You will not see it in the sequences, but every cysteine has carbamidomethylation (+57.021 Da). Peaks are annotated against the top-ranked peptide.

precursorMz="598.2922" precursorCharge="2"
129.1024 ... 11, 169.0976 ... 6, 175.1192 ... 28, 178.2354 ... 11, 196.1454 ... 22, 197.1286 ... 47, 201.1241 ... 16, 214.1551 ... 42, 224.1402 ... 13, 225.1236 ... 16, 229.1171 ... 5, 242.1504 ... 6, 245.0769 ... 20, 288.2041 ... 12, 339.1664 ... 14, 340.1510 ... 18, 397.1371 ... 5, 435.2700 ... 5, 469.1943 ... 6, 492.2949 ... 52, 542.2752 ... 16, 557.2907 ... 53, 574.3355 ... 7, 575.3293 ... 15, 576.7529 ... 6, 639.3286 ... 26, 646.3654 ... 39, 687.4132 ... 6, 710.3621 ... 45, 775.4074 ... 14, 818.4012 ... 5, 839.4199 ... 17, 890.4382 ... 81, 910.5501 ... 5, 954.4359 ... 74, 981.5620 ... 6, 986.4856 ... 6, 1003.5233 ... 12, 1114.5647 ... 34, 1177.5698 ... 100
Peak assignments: y(1) at 175.1192, int LD-CO at 201.1241, a(2) at 214.1551, b(2)-H2O at 224.1402, b(2)-NH3 at 225.1236, int LD at 229.1171, b(2) at 242.1504, int DE at 245.0769, y(2) at 288.2041, b(3)-H2O at 339.1664, b(3)-NH3 at 340.1510, y(3) at 435.2700, b(4)-NH3 at 469.1943, y(4) at 492.2949, y(5)-CH4SO at 575.3293, y(5) at 639.3286, y(6)-CH4SO at 646.3654, y(6) at 710.3621, y(7)-CH4SO at 775.4074, y(7) at 839.4199, y(8)-CH4SO at 890.4382, y(8) at 954.4359, y(9)-CH4SO at 1003.5233
Proposed sequence: QLDEAM(+15.99)GFLR (confident)
Modified residues: oxidation on M6; Elemental formula: C51H82N14O17S; Monoisotopic mass: 1194.5703 Da; Precursor error: -0.4 ppm; Matched intensity: 62%; Bond coverage: 8 of 9; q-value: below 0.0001; From protein: Protein daughterless isoform X1 (LOC113504282, A0A7E5WNP4); Position in protein: 366-375; Precursor neutral mass: 1194.570 Da

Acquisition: Species in the dataset: Spodoptera frugiperda and Trichoplusia ni. Sample details: strain: High Five; material: cells; extract: tryptic peptides, high pH reversed-phase prefractionated; method: MaxQuant Andromeda peak list, HCD FTMS. The digesting enzyme was trypsin. Fragment m/z values are singly charged equivalents where a charge could be assigned, and as recorded otherwise.